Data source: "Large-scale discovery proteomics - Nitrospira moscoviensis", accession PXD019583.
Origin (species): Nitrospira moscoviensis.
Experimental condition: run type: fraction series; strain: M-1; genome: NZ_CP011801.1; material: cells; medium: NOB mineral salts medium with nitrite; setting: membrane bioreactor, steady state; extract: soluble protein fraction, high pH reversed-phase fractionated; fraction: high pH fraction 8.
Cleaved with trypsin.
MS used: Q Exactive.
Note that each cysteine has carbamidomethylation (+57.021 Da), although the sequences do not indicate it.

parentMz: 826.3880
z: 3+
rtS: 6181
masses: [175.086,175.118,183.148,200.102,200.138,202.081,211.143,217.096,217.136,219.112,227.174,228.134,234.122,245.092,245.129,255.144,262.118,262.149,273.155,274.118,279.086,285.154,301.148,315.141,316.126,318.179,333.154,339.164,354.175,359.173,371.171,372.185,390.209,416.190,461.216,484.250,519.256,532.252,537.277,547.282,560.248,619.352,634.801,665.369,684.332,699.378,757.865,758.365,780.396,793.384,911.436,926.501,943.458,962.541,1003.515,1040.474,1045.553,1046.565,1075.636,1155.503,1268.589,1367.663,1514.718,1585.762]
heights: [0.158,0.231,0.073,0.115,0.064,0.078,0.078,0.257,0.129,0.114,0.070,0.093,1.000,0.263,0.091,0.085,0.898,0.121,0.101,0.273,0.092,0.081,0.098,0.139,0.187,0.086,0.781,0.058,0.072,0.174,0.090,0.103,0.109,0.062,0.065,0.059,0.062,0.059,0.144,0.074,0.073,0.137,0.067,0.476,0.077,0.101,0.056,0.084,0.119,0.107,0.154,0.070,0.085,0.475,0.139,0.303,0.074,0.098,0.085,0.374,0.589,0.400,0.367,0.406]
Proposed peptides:
1) NFAAGMSGGVAFVLDEMDKFQSR 0.99
Elemental formula: C108H165N29O34S2
Monoisotopic mass: 2476.1515 Da
Mass error: -3.8 ppm
Bond coverage: 17 of 22
Order taken from the database: N1-F2, A4-G5, S7-V10
Marked peaks:
| m/z | ion |
|---|---|
| 234.122 | a2+ |
| 262.118 | b2+ |
| 333.154 | b3+ |
| 1268.589 | y10+ |
| 665.369 | y5+ |
| 1585.762 | y13+ |
| 1367.663 | y11+ |
| 1155.503 | y9+ |
| 1514.718 | y12+ |
| 1040.474 | y8+ |
| 245.092 | b2-NH3+ |
| 175.118 | y1+ |
| 316.126 | b3-NH3+ |
| 911.436 | y7+ |
| 537.277 | y4+ |
| 315.141 | b3-H2O+ |
| 262.149 | y2+ |
| 780.396 | y6+ |
| 200.102 | int AAG |
| 219.112 | int FA |
| 390.209 | y3+ |
| 793.384 | y13++ |
| 301.148 | int SGGV |
| 228.134 | int GVA |
| 318.179 | int VAF |
| 943.458 | y17++ |
| 758.365 | y12++ M+1 |
| 285.154 | int GGVA |
| 202.081 | int SGG |
| 684.332 | y11++ |
| 634.801 | y10++ |
| 461.216 | b5+ |
| 519.256 | int DKFQ |
| 757.865 | y12++ |